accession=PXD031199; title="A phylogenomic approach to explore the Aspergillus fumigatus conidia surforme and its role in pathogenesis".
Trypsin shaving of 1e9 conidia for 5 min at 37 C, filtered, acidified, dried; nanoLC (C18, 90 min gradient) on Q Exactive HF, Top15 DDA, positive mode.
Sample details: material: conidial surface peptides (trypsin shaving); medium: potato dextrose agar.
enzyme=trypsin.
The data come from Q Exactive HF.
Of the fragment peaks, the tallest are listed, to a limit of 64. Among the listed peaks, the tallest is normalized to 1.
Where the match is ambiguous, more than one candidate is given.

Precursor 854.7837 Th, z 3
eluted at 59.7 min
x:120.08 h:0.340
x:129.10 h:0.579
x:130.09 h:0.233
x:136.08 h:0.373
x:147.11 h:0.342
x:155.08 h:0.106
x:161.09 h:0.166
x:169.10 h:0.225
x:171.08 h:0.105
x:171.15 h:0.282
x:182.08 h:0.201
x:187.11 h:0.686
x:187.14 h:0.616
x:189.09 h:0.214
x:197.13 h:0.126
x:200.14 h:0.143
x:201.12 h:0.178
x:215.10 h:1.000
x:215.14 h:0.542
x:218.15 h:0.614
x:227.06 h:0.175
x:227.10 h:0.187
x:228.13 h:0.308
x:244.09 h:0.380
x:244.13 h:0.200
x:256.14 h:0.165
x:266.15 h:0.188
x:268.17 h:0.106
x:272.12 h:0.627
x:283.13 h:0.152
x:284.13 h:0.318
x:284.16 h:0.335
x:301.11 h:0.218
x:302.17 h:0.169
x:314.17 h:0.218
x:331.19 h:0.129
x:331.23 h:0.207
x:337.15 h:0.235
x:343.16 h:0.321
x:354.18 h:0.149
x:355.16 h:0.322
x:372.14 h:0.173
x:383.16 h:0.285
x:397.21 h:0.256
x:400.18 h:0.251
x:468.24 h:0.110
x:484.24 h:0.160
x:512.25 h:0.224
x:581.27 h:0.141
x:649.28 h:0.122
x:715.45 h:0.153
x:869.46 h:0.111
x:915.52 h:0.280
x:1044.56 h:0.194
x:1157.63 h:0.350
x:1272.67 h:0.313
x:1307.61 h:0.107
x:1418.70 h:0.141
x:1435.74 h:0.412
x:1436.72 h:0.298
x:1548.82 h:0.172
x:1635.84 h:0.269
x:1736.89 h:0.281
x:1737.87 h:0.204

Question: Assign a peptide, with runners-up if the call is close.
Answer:
1) VDVQDGVITSLYDLEAEREVIAK, probability 99%

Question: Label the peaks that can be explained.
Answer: {"y1 +K": 147.11, "y2 +A": 218.15, "y3 +I": 331.23, "y6 +REV": 715.45, "y8 +AE": 915.52, "y9 +E": 1044.56, "y10 +L": 1157.63, "y11 +D": 1272.67, "y12 +Y": 1435.74, "y13 +L": 1548.82, "y14 +S": 1635.84, "y15 +T": 1736.89, "b2 +VD": 215.10, "b3 +V": 314.17, "y1-H2O": 129.10, "y1-NH3": 130.09, "y2-H2O": 200.14, "y2-NH3": 201.12, "y12-NH3": 1418.70, "a2": 187.11, "internal DGV": 272.12, "internal ITS-H2O": 284.16, "internal QDG": 301.11, "internal ITS": 302.17, "internal DVQ": 343.16, "internal VQDG": 400.18, "immonium Y": 136.08}

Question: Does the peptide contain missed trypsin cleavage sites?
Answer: It contains 1, located after R18.

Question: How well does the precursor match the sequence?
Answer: The theoretical value, m/z 854.7814, yields a relative error of +2.7 ppm.